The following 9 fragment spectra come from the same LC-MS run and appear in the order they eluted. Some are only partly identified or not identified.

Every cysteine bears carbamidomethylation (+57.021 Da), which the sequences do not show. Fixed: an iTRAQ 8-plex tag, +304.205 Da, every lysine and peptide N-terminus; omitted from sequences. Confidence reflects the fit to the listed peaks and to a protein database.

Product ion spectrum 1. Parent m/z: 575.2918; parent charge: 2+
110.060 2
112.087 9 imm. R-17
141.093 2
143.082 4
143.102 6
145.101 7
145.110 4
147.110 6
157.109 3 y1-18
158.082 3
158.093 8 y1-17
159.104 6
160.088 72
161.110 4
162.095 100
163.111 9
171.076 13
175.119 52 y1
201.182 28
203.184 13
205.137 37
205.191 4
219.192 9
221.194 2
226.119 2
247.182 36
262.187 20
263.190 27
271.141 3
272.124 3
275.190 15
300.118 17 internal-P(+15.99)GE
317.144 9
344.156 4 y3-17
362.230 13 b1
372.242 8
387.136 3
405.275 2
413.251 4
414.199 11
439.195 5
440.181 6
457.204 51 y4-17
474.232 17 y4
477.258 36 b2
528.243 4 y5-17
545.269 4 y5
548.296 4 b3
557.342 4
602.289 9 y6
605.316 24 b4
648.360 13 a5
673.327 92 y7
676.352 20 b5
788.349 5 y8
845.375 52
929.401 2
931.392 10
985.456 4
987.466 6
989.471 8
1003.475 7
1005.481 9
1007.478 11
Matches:
1. GDAGAP(+15.99)GER	moderate, 75%
Neutral mass: 1148.569 Da

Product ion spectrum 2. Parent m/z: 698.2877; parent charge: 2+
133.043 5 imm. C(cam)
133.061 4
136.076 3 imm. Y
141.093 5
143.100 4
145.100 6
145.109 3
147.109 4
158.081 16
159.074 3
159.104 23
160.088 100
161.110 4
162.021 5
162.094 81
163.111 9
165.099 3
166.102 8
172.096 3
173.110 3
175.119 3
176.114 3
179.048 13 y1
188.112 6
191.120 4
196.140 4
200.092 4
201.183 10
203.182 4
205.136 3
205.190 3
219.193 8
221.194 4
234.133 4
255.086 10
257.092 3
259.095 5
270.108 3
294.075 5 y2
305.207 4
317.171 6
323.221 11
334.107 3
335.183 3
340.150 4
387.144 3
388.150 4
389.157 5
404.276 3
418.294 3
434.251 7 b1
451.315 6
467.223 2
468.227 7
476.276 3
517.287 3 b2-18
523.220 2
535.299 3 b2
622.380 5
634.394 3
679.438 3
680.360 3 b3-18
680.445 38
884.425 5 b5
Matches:
1. ETYGEM(+15.99)ADC	moderate, 65%
Neutral mass: 1394.561 Da

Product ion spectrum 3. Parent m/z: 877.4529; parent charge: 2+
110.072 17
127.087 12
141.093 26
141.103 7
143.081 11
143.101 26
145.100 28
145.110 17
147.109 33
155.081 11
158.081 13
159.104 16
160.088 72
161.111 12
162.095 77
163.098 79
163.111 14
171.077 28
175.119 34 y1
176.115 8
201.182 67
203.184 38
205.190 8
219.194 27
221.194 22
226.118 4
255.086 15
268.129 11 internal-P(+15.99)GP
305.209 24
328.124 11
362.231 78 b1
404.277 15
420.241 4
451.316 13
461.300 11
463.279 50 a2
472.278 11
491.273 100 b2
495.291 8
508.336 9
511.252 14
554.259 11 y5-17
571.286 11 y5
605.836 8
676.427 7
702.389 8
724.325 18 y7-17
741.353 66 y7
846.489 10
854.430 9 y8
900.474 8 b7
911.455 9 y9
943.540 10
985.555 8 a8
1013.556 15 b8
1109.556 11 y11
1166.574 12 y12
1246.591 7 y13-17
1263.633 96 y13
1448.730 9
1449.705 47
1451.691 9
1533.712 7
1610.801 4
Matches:
1. GEPGPTGLP(+15.99)GPP(+15.99)GER	moderate, 70%
Neutral mass: 1752.891 Da

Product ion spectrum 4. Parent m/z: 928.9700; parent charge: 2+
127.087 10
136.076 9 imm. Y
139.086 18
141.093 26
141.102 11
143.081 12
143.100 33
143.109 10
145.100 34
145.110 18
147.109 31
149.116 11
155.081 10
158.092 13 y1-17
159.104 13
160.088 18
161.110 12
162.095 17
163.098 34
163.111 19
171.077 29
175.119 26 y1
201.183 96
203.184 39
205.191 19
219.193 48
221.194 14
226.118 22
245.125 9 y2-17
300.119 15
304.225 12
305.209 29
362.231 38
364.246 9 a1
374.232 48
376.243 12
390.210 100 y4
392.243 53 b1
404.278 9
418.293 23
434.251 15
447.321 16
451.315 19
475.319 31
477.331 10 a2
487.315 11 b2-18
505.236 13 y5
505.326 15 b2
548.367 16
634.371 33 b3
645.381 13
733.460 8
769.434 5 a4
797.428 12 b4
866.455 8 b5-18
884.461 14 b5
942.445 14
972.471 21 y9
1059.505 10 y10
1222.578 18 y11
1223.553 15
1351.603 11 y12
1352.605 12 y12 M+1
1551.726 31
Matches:
1. SIEYSPQLEDAGSR at M+1	very strong, 99%
Share of listed intensity explained: 30% | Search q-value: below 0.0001 | Source protein: Basement membrane-specific heparan sulfate proteoglycan core protein (HSPG2, P98160) | Position in protein: 93-106 | Neutral mass: 1855.925 Da (M+1 peak)

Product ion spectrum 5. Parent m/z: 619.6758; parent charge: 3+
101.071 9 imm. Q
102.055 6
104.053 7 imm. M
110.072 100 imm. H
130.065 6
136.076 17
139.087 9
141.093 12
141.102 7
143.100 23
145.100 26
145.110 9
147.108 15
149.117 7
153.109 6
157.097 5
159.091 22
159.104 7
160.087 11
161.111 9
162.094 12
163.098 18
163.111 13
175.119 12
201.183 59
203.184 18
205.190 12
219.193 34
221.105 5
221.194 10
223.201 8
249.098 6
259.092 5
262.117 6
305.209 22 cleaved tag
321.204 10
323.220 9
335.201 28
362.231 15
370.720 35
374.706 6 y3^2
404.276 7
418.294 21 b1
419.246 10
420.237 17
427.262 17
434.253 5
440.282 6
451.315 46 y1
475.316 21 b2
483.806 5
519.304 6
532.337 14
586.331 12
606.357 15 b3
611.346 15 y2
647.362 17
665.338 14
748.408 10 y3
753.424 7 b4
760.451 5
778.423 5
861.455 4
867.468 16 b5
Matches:
1. LGMFNIQHCK at M+1	very strong, 99%
Share of listed intensity explained: 31% | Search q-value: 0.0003 | Source protein: Alpha-1-antitrypsin (SERPINA1, P01009) | Position in protein: 248-257 | Neutral mass: 1856.006 Da (M+1 peak)

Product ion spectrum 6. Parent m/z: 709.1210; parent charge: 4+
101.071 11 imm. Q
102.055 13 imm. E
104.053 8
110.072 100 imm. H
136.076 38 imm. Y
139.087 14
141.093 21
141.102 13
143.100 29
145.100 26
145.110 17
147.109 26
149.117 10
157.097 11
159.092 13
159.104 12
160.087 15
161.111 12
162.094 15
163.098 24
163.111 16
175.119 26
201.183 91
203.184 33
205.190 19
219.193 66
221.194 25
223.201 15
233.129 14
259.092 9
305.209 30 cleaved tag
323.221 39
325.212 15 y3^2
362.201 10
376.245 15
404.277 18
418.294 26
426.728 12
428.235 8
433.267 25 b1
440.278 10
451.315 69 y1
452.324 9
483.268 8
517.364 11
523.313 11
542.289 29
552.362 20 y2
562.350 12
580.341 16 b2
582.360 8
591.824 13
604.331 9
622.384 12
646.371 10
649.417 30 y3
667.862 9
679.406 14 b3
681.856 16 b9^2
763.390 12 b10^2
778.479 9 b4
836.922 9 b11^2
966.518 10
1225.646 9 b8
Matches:
1. QFVVFEGNHYFYSPYPTK at M+2	very strong, 99%
Share of listed intensity explained: 33% | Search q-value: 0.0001 | Source protein: Dolichyl-diphosphooligosaccharide--protein glycosyltransferase subunit 1 (RPN1, P04843) | Position in protein: 152-169 | Neutral mass: 2832.455 Da (M+2 peak)

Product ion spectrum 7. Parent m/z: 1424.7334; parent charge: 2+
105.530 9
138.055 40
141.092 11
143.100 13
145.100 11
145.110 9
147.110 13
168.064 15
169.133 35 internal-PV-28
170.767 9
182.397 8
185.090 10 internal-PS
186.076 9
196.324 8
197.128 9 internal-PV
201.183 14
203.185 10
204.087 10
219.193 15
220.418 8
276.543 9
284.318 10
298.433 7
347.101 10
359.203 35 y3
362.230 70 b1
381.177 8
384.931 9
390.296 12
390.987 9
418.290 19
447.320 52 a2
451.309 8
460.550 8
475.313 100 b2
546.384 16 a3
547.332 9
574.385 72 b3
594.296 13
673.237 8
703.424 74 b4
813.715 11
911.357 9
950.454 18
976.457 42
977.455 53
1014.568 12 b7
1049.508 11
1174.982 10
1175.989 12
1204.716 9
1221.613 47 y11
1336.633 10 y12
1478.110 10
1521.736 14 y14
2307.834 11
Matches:
1. GLVEPVDVVDNADGTQTVNYVPSR	strong, 90%
Share of listed intensity explained: 50% | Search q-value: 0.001 | Source protein: Filamin-A (FLNA, P21333) | Position in protein: 1492-1515 | Neutral mass: 2847.452 Da

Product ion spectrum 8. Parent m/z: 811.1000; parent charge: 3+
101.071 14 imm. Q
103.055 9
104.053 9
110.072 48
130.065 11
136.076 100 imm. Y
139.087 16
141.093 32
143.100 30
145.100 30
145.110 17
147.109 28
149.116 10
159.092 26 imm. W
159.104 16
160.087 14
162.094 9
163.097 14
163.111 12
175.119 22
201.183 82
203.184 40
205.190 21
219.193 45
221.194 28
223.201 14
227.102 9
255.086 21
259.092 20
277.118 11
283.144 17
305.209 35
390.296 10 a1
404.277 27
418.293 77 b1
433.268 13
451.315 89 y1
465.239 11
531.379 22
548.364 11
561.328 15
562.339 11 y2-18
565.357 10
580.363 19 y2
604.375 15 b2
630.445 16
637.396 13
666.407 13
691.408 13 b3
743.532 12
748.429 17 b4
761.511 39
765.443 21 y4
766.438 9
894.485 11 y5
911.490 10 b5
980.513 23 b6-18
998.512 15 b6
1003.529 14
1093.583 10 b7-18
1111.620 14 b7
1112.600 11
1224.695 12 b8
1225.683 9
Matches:
1. LWSGYSLLYFEGQEK at M+3	very strong, 98%
Share of listed intensity explained: 36% | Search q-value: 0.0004 | Source protein: Collagen alpha-2(IV) chain (COL4A2, P08572) | Position in protein: 1511-1525 | Neutral mass: 2430.278 Da (M+3 peak)

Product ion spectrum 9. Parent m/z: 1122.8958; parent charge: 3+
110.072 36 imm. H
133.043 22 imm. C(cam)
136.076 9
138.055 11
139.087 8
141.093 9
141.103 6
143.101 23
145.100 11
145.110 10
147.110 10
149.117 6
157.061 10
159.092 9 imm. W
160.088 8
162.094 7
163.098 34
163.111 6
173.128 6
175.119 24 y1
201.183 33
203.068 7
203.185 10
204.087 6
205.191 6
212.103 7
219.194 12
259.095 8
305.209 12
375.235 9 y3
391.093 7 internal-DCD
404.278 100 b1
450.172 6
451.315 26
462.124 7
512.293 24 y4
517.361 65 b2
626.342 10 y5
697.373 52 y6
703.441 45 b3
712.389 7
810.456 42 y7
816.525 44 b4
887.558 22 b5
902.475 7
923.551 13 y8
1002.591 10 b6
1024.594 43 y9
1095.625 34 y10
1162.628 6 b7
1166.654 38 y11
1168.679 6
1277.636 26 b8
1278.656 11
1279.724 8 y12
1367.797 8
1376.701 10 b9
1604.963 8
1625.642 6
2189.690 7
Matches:
1. VLWLADCDVSDSSCSSLAATLLANHSLR at M+1	very strong, 99%
Share of listed intensity explained: 65% | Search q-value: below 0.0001 | Source protein: Ribonuclease inhibitor (RNH1, P13489) | Position in protein: 374-401 | Neutral mass: 3365.666 Da (M+1 peak)

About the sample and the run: Sample organism: Homo sapiens. The study looks for proteins that differ in uterosacral ligament connective tissue between women with pelvic organ prolapse and control women. Tissue from four prolapse patients and four controls was labelled with iTRAQ, and the labelled samples were pooled and analysed together; candidates were checked by western blot. Sample details: material: uterosacral ligament connective tissue. The sample was digested using trypsin. Tandem mass spectra were obtained on Q Exactive.